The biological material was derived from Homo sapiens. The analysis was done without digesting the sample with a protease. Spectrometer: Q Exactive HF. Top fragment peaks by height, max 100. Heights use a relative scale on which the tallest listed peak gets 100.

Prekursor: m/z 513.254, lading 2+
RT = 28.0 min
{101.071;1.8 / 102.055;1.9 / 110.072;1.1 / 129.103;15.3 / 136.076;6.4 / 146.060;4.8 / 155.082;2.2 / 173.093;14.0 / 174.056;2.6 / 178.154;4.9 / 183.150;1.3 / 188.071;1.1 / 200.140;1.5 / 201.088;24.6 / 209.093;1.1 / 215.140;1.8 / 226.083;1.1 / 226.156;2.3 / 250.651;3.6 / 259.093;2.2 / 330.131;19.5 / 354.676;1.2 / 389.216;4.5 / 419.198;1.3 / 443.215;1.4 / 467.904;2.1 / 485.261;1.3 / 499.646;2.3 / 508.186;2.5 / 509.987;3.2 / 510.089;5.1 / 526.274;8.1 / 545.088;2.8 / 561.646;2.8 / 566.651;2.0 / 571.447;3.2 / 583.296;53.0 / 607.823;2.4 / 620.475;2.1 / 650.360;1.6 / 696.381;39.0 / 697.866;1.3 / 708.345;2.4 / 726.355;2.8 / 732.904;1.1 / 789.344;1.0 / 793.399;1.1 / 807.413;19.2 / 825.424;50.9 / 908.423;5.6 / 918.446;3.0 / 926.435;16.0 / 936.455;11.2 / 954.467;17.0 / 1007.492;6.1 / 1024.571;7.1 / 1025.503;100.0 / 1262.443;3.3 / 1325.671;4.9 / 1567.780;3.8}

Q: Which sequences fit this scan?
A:
- AEELGHRDV, confident, 99%

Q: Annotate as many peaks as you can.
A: 389.22 y3, 526.27 y4, 583.30 y5, 696.38 y6, 825.42 y7, 954.47 y8, 201.09 b2, 330.13 b3, 443.22 b4, 793.40 b7, 908.42 b8, 807.41 y7-H2O, 936.46 y8-H2O, 173.09 a2, 1025.50 parent, 259.09 int. EE, 102.06 imm. E, 110.07 imm. H

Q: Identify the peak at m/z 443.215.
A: Ion: b4. m/z: 443.215. Corresponds to the first 4 residues (AEEL), charge 1+.

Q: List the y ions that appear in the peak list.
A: y3, y4, y5, y6, y7 and y8.

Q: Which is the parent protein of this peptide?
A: Cyclin-dependent kinase inhibitor 2A (CDKN2A, P42771), residues 118 to 126.

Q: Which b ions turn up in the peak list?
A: b2, b3, b4, b7 and b8.